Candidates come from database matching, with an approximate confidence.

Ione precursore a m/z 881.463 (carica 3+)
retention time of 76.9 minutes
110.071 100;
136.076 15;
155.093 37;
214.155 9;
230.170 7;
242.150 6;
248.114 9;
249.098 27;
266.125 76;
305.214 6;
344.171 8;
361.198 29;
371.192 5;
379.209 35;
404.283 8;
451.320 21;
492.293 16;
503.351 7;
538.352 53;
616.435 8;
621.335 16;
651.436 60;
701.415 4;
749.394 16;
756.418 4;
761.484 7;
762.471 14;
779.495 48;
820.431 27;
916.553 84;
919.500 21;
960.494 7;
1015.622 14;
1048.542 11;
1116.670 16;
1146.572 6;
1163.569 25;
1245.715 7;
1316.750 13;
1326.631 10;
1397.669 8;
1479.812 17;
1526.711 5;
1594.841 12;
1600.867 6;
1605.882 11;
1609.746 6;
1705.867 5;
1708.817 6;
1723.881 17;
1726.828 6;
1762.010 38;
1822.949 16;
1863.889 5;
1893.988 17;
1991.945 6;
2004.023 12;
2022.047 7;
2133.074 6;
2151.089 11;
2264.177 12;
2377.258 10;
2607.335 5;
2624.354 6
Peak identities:
451.320  y1
538.352  y2
651.436  y3
779.495  y4
916.553  y5
1015.622  y6
1116.670  y7
1245.715  y8
1316.750  y9
1479.812  y10
1594.841  y11
1723.881  y12
1822.949  y13
1893.988  y14
2022.047  y15
2151.089  y16
2264.177  y17
2377.258  y18
266.125  b2
379.209  b3
492.293  b4
621.335  b5
749.394  b6
820.431  b7
919.500  b8
1048.542  b9
1163.569  b10
1326.631  b11
1397.669  b12
1526.711  b13
1726.828  b15
1863.889  b16
1991.945  b17
761.484  y4-H2O
762.471  y4-NH3
1705.867  y12-H2O
2004.023  y15-H2O
2133.074  y16-H2O
248.114  b2-H2O
249.098  b2-NH3
361.198  b3-H2O
1609.746  b14-H2O
1708.817  b15-H2O
214.155  QI-CO internal
242.150  QI internal
371.192  LEQ internal
110.071  imm H
136.076  imm Y
305.214  tag ion
First choice: HQILEQAVEDYAETVHQLSK[+304.2071]
Confidence in the match: 99%
Calculated monoisotopic mass: 2641.3672 Da; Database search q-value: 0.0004; Protein: Spectrin beta chain (Sptbn1, A6JQC5); Position in protein: 1634-1653; Taxon: Rattus norvegicus; Order not shown by the fragments: H1-Q2

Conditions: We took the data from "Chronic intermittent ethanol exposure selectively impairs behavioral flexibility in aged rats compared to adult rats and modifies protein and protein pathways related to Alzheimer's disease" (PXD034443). The sample derives from Rattus norvegicus. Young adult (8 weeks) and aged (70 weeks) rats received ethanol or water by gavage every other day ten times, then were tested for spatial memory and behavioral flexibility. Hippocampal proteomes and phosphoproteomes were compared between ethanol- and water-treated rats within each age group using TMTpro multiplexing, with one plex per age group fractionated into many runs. Experimental condition: material: hippocampus; time: young adult (8 weeks old at start); tmt mix: ethanol gavage and water gavage rats; fraction: 16. The digesting enzyme was trypsin. The spectra were recorded on Q Exactive HF.